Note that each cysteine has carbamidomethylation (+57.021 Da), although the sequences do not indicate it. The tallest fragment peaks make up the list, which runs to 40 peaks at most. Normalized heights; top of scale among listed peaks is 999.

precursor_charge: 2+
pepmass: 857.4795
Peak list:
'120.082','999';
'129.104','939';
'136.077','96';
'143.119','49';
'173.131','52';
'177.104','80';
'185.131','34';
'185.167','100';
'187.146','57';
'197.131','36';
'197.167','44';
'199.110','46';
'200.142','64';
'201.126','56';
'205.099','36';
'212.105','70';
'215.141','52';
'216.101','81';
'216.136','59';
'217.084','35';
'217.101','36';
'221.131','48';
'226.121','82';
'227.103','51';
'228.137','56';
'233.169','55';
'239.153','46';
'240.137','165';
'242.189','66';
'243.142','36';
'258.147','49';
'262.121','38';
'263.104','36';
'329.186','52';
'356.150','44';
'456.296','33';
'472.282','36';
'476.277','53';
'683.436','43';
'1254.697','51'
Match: no peptide assigned

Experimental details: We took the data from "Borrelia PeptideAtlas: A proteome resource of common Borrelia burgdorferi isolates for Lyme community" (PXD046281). The material is from Borreliella burgdorferi.